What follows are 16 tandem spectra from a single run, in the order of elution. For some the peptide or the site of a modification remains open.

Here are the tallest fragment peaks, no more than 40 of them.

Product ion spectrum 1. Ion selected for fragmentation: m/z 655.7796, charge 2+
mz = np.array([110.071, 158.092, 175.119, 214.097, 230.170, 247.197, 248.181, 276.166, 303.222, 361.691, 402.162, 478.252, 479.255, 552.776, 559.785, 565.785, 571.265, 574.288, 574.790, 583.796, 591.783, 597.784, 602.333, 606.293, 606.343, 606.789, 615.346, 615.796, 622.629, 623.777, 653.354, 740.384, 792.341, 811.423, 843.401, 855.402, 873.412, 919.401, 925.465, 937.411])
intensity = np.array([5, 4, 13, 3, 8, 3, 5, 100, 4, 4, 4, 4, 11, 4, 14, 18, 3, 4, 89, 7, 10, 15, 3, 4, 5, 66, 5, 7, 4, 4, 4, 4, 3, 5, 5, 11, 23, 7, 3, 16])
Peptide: [TMT6plex]-TM[Oxidation]S[Phospho]TSSDTR
Certainty: very weak, 35%
Alternatives: [TMT6plex]-TM[Oxidation]STSS[Phospho]DTR (very weak, 25%); [TMT6plex]-TM[Oxidation]STS[Phospho]SDTR (very weak, 20%); [TMT6plex]-TM[Oxidation]ST[Phospho]SSDTR (very weak, 10%)
Peak annotations under the best match: {"276.17": "y2", "606.79": "prec-98^2", "937.41": "b7-98", "175.12": "y1", "230.17": "intact tag", "478.25": "b2", "623.78": "prec-64^2", "158.09": "y1-17", "303.22": "a1"}

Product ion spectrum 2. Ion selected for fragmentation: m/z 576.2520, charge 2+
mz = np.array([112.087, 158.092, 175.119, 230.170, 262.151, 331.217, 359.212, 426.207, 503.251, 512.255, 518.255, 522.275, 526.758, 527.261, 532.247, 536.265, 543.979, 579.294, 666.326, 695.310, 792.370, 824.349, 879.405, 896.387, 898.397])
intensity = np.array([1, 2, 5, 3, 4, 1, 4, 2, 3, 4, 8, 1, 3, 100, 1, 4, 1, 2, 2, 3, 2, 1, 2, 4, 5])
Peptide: [TMT6plex]-EYGSGS[Phospho]SR
Certainty: strong, 90%
Modifications: a TMT 6/10/11-plex tag on the N-terminus and phosphorylation on S6
Peak annotations: {"527.26": "prec-98^2", "175.12": "y1", "359.21": "b1", "262.15": "y2", "230.17": "intact tag", "695.31": "y7-98", "158.09": "y1-17", "666.33": "b4", "879.41": "b7-98", "579.29": "b3", "792.37": "b6-98", "532.25": "y6-98", "331.22": "a1", "112.09": "imm R-17", "522.28": "b2"}

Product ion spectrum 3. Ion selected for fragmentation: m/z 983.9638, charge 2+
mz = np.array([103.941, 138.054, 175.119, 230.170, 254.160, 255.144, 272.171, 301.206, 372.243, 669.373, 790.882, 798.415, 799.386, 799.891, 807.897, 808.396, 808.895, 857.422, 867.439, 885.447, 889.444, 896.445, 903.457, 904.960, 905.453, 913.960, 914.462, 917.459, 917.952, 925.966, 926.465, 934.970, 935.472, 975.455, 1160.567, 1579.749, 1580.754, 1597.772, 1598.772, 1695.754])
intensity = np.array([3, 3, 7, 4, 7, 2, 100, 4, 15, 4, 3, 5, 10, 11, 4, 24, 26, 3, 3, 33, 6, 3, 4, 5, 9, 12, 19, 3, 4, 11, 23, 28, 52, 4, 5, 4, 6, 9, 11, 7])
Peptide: [TMT6plex]-SENTLDRDRS[Phospho]PDPR
Certainty: strong, 90%
Modifications: a TMT 6/10/11-plex tag on the N-terminus and phosphorylation on S10
Peak annotations: {"272.17": "y2", "935.47": "prec-98^2 iso1", "934.97": "prec-98^2", "1598.77": "b12-98 iso1", "799.89": "b12-98^2 iso1", "799.39": "b12-98^2", "1597.77": "b12-98", "175.12": "y1", "254.16": "y2-18", "1695.75": "b12", "889.44": "b6", "1160.57": "b8", "230.17": "intact tag", "975.46": "prec-17^2", "255.14": "y2-17"}

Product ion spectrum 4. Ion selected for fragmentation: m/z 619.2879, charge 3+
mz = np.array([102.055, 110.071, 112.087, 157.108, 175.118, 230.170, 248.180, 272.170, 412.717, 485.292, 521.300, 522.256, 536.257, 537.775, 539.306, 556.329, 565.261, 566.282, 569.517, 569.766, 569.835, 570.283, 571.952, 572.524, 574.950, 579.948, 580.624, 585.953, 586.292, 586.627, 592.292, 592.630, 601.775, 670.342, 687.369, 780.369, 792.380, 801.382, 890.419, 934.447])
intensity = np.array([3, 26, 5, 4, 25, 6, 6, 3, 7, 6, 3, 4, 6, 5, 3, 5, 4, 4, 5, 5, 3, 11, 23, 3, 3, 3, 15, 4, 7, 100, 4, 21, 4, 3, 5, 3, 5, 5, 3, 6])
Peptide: [TMT6plex]-TTS[Phospho]QSSMHMAPGRR
Certainty: very weak, 30%
Alternatives: [TMT6plex]-T[Phospho]TSQSSMHMAPGRR (very weak, 20%); [TMT6plex]-TT[Phospho]SQSSMHMAPGRR (very weak, 15%); [TMT6plex]-TTSQS[Phospho]SMHMAPGRR (very weak, 15%)
Peak annotations under the best match: {"586.63": "prec-98^3", "110.07": "imm H", "175.12": "y1", "412.72": "y7^2", "485.29": "y4", "934.45": "b7-98", "536.26": "b8-98^2", "230.17": "intact tag", "556.33": "y5", "792.38": "b13-98^2", "687.37": "y6", "112.09": "imm R-17", "157.11": "y1-18", "601.78": "b9-98^2", "539.31": "y5-17", "670.34": "y6-17"}

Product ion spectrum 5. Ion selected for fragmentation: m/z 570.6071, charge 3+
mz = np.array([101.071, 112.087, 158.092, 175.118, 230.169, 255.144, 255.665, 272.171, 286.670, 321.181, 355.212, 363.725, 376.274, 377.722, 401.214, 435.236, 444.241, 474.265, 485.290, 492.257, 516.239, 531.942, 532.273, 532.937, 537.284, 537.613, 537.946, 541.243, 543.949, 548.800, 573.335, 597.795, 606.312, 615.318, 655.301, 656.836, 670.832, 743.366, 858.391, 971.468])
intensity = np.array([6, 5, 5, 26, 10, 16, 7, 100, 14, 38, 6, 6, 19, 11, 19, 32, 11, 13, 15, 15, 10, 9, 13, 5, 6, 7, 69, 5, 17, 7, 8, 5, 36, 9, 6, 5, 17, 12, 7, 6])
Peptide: [TMT6plex]-RGES[Phospho]LDNLDEPR
Certainty: very strong, 99%
Modifications: a TMT 6/10/11-plex tag on the N-terminus and phosphorylation on S4
Peak annotations: {"272.17": "y2", "537.95": "prec-98^3", "321.18": "b4-98^2", "606.31": "b9-98^2", "435.24": "b6-98^2", "175.12": "y1", "401.21": "y3", "670.83": "b10-98^2", "255.14": "y2-17", "492.26": "b7-98^2", "286.67": "b3^2", "743.37": "y6", "377.72": "b5-98^2", "516.24": "y4", "230.17": "intact tag", "548.80": "b8-98^2", "858.39": "y7", "655.30": "b9^2", "971.47": "y8", "112.09": "imm R-17", "541.24": "b7^2", "158.09": "y1-17"}

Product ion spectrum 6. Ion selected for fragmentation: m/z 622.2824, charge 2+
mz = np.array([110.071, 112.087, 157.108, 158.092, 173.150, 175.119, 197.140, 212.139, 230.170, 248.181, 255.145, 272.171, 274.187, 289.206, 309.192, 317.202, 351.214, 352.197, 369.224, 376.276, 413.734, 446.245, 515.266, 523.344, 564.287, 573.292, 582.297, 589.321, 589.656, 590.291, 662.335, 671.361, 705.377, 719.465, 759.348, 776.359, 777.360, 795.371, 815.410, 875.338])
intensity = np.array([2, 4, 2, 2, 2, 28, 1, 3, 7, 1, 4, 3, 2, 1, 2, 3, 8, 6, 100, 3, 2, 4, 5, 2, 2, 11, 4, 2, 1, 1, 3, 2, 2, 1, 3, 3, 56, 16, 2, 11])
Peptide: [TMT6plex]-SES[Phospho]FDPPR
Certainty: very strong, 99%
Modifications: a TMT 6/10/11-plex tag on the N-terminus and phosphorylation on S3
Peak annotations: {"369.22": "y3", "777.36": "b5-98", "175.12": "y1", "573.29": "prec-98^2", "875.34": "b5", "351.21": "y3-18", "230.17": "intact tag", "352.20": "y3-17", "515.27": "b3-98", "446.25": "b2", "112.09": "imm R-17", "255.15": "y2-17", "662.34": "b4-98", "317.20": "b1", "272.17": "y2", "157.11": "y1-18", "158.09": "y1-17", "289.21": "a1"}

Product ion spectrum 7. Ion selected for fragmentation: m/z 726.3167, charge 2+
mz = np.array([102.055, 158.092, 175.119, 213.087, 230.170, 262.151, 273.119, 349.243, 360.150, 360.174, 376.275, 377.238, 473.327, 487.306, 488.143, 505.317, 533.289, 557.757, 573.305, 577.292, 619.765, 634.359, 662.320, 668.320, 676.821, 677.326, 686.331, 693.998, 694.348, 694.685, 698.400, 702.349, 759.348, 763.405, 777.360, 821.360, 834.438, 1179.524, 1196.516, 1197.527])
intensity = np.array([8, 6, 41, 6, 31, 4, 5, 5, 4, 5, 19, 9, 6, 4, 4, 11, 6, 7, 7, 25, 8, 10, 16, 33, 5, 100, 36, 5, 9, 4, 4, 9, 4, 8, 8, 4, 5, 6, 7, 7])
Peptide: [TMT6plex]-FSS[Phospho]EDSLSDR
Certainty: moderate, 65%
Alternatives: [TMT6plex]-FS[Phospho]SEDSLSDR (very weak, 25%)
Peak annotations under the best match: {"677.33": "prec-98^2", "175.12": "y1", "230.17": "intact tag", "577.29": "y5", "377.24": "b1", "777.36": "b5-98", "102.06": "imm E", "533.29": "b3-98", "158.09": "y1-17", "1179.52": "b9-98", "349.24": "a1", "273.12": "y2-17", "821.36": "y7", "360.15": "y3-17"}

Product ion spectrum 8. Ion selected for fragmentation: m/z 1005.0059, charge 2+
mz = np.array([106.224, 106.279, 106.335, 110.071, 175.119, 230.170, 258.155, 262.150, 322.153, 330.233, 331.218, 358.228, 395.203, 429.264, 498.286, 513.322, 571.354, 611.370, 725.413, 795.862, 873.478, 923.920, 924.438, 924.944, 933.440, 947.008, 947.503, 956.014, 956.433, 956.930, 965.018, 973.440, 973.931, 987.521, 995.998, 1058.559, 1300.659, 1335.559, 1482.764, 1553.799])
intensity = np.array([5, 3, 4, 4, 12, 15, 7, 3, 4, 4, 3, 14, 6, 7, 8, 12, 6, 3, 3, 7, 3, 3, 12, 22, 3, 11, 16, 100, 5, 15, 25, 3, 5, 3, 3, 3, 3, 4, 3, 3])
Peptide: [TMT6plex]-QAS[Phospho]LNQANQSSPVLSR
Certainty: very strong, 99%
Modifications: a TMT 6/10/11-plex tag on the N-terminus and phosphorylation on S3
Peak annotations: {"956.01": "prec-98^2", "230.17": "intact tag", "358.23": "b1", "175.12": "y1", "498.29": "b3-98", "429.26": "b2", "571.35": "y5", "330.23": "a1", "1553.80": "y15-98", "933.44": "b6-18", "987.52": "y9", "1058.56": "y10", "262.15": "y2", "1482.76": "y14-98", "611.37": "b4-98", "873.48": "y8", "1300.66": "y12", "996.00": "prec-18^2", "725.41": "b5-98"}

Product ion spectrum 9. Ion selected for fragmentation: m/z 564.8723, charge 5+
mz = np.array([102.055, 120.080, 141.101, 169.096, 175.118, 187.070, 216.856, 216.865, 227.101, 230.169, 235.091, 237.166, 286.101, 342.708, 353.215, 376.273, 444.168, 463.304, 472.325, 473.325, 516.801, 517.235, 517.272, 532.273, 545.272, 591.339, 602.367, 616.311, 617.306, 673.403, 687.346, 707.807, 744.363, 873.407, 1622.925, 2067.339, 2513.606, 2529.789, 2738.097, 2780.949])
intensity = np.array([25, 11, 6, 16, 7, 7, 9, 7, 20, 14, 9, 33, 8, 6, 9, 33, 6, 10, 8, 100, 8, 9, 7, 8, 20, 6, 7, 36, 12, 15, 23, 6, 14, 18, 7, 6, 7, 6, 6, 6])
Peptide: [TMT6plex]-GEEAAGEAS[Phospho]GSQEQPEPALAEPK[TMT6plex]
Certainty: weak, 50%
Alternatives: [TMT6plex]-GEEAAGEASGS[Phospho]QEQPEPALAEPK[TMT6plex] (very weak, 35%)
Peak annotations under the best match: {"473.33": "y2", "616.31": "b4", "376.27": "y1", "237.17": "y2^2", "102.06": "imm E", "687.35": "b5", "227.10": "int(PE)", "545.27": "b3", "873.41": "b7", "169.10": "int(PA)", "673.40": "y4", "744.36": "b6", "230.17": "intact tag", "353.22": "int(PALA)", "187.07": "int(GE)", "602.37": "y3", "141.10": "int(PA-28)"}

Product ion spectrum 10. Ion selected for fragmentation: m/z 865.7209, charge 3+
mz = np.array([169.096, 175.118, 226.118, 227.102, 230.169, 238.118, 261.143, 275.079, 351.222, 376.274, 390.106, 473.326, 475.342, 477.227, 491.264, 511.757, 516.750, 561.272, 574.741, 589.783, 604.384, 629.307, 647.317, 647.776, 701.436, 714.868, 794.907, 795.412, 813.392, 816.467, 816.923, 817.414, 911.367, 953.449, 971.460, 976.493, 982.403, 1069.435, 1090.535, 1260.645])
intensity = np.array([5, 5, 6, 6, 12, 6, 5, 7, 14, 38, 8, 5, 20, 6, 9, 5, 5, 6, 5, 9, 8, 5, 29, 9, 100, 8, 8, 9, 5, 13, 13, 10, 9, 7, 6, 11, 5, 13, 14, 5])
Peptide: [TMT6plex]-SSSSS[Phospho]PS[Phospho]ASPAGLNC[Carbamidomethyl]DPEVK[TMT6plex]
Certainty: weak, 45%
Alternatives: [TMT6plex]-SSSSS[Phospho]PSAS[Phospho]PAGLNC[Carbamidomethyl]DPEVK[TMT6plex] (very weak, 30%); [TMT6plex]-SSSS[Phospho]SPS[Phospho]ASPAGLNC[Carbamidomethyl]DPEVK[TMT6plex] (very weak, 10%); [TMT6plex]-SSSS[Phospho]SPSAS[Phospho]PAGLNC[Carbamidomethyl]DPEVK[TMT6plex] (very weak, 5%)
Peak annotations under the best match: {"701.44": "y4", "376.27": "y1", "647.32": "b5-98", "475.34": "y2", "1090.54": "y7", "351.22": "y4^2", "1069.44": "b9-98", "816.47": "y5", "230.17": "intact tag", "976.49": "y6", "911.37": "b7-98", "491.26": "b3", "714.87": "y11^2", "604.38": "y3", "390.11": "int(NC[Carbamidomethyl]D)", "275.08": "int(NC[Carbamidomethyl])", "226.12": "int(PAG)", "227.10": "int(PE)", "982.40": "b8-98", "1260.65": "y9", "169.10": "int(PA)"}

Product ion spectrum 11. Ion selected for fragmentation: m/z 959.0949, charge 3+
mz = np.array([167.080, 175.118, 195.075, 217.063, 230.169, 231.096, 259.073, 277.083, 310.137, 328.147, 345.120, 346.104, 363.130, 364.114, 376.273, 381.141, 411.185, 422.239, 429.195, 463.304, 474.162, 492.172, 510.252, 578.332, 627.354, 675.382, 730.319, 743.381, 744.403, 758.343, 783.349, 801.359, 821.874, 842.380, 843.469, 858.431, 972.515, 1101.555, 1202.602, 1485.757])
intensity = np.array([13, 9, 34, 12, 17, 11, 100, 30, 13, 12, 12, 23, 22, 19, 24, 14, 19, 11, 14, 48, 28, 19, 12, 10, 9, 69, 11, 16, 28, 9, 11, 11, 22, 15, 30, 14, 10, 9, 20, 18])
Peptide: [Acetyl]-SM[Oxidation]SQPTETVSDAPSVTEEVS[Phospho]PDSK[TMT6plex]
Certainty: very strong, 99%
Modifications: acetylation on the N-terminus, oxidation on M2, phosphorylation on S20 and a TMT 6/10/11-plex tag on K24
Peak annotations: {"259.07": "b2-18", "675.38": "y4", "463.30": "y2", "277.08": "b2", "843.47": "y6-98", "744.40": "y5-98", "474.16": "b4-18", "376.27": "y1", "346.10": "b3-18", "363.13": "int(M[Oxidation]SQ)", "1202.60": "y9-98", "364.11": "b3", "492.17": "b4", "1485.76": "y12-98", "230.17": "intact tag", "743.38": "y12-98^2", "842.38": "y5", "429.20": "int(PTET)", "310.14": "int(PTE-18)", "345.12": "int(M[Oxidation]SQ-18)", "328.15": "int(PTE)", "422.24": "y6-98^2", "231.10": "int(TE)", "972.52": "y7-98", "578.33": "y3", "1101.56": "y8-98"}

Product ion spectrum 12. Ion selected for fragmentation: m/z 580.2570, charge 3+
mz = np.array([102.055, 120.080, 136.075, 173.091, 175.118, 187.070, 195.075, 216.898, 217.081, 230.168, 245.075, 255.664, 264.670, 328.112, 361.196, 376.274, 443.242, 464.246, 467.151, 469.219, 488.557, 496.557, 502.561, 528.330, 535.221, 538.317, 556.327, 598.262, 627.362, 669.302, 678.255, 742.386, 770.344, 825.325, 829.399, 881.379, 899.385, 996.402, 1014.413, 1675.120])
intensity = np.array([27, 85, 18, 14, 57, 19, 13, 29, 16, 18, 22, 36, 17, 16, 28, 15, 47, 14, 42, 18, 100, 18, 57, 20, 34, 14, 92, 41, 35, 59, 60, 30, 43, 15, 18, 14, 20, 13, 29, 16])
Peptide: [TMT6plex]-GSS[Phospho]IADETAEYMR
Certainty: moderate, 65%
Alternatives: [TMT6plex]-GS[Phospho]SIADETAEYMR (very weak, 35%)
Peak annotations under the best match: {"556.33": "b4-98", "669.30": "y5", "175.12": "y1", "443.24": "b3-98", "770.34": "y6", "467.15": "int(S[Phospho]IAD)", "598.26": "y4", "627.36": "b5-98", "742.39": "b6-98", "1014.41": "y8", "102.06": "imm E", "245.08": "int(DE)", "899.39": "y7", "187.07": "int(AD)", "136.08": "imm Y", "469.22": "y3", "230.17": "intact tag", "217.08": "int(DE-28)", "881.38": "y7-18", "173.09": "int(TA)", "996.40": "y8-18"}

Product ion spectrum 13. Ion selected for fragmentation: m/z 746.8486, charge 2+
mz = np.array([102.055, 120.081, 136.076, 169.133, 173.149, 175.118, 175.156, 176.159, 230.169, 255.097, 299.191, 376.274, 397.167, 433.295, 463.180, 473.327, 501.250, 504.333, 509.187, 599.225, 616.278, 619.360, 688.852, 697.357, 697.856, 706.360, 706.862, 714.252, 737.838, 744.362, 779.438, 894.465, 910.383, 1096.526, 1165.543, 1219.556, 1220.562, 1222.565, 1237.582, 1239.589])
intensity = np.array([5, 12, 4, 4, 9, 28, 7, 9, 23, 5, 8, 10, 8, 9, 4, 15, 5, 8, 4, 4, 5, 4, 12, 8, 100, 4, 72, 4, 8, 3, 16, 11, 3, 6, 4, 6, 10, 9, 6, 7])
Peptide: [TMT6plex]-S[Phospho]SDDSFTGLVR
Certainty: strong, 90%
Modifications: a TMT 6/10/11-plex tag on the N-terminus and phosphorylation on S1
Peak annotations: {"697.86": "prec-98^2", "175.12": "y1", "230.17": "intact tag", "779.44": "y7", "120.08": "imm F", "894.47": "y8", "737.84": "prec-18^2", "397.17": "b1", "1096.53": "y10", "501.25": "b3-98", "616.28": "b4-98", "714.25": "b4", "599.23": "b3"}

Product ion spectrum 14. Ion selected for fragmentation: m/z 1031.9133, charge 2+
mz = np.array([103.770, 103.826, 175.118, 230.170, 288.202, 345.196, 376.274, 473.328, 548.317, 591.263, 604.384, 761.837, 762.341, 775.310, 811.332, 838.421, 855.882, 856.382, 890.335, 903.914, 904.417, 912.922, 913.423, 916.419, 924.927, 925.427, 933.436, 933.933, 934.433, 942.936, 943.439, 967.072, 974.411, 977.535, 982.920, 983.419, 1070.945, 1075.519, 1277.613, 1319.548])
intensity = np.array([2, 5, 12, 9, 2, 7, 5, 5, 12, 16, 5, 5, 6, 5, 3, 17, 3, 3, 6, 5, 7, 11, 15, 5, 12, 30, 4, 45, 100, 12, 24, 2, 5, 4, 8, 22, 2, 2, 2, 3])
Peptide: [TMT6plex]-DMDS[Phospho]DDGRFS[Phospho]PYLR
Certainty: very strong, 99%
Modifications: a TMT 6/10/11-plex tag on the N-terminus, phosphorylation on S4 and phosphorylation on S10
Peak annotations: {"591.26": "b3", "175.12": "y1", "548.32": "y4", "230.17": "intact tag", "982.92": "prec-98^2", "345.20": "b1", "890.34": "b6-98", "775.31": "b5-98", "977.54": "y8-98", "288.20": "y2"}

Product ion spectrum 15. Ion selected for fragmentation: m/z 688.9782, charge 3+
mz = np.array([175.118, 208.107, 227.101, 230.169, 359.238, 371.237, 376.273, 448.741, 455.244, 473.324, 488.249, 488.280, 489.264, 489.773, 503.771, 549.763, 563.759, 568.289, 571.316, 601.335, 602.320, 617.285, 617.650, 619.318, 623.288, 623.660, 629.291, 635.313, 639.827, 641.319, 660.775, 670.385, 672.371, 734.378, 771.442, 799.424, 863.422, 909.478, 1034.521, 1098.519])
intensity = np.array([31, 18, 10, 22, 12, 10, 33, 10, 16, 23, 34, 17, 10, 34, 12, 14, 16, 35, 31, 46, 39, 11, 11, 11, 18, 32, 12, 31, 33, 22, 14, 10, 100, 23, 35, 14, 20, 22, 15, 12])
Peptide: [TMT6plex]-EEIAVS[Phospho]S[Phospho]PEVM[Oxidation]EAIR
Certainty: very strong, 99%
Modifications: a TMT 6/10/11-plex tag on the N-terminus, phosphorylation on S6, phosphorylation on S7 and oxidation on M11
Peak annotations: {"672.37": "b4", "601.34": "b3", "771.44": "b5", "488.25": "b2", "175.12": "y1", "571.32": "y5-64", "635.31": "y5", "734.38": "y6", "230.17": "intact tag", "863.42": "y7", "488.28": "y4", "799.42": "y7-64", "359.24": "y3", "670.39": "y6-64"}

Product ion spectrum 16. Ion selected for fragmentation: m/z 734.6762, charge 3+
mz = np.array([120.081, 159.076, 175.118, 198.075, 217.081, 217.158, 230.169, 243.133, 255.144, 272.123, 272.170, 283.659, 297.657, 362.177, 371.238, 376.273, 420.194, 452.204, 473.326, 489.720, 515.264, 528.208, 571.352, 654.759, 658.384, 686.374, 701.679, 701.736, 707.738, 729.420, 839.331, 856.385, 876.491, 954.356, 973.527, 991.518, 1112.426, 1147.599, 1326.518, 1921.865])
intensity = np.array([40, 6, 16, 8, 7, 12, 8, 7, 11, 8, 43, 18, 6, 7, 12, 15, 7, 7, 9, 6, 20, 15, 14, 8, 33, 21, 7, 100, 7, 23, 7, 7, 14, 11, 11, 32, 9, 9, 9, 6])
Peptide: [TMT6plex]-ESS[Phospho]PEDTGVDFASTVVPR
Certainty: moderate, 70%
Alternatives: [TMT6plex]-ES[Phospho]SPEDTGVDFASTVVPR (very weak, 25%)
Peak annotations under the best match: {"272.17": "y2", "120.08": "imm F", "658.38": "y6", "991.52": "y9", "729.42": "y7", "515.26": "b3-98", "175.12": "y1", "876.49": "y8", "571.35": "y5", "371.24": "y3", "255.14": "y2-17", "954.36": "b6", "1326.52": "b10", "1147.60": "y11", "1112.43": "b8", "230.17": "intact tag", "272.12": "int(GVD)", "217.08": "int(DT)", "856.39": "b6-98", "839.33": "b5", "159.08": "int(TG)"}

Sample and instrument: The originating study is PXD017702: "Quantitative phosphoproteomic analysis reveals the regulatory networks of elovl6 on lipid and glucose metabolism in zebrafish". Taxon: Danio rerio. Sample details: material: liver; extract: IMAC phosphopeptide enrichment; tmt mix: wild type and elovl6 knockout livers. Cleavage enzyme: trypsin. Data were collected with HCD fragmentation on Q Exactive Plus.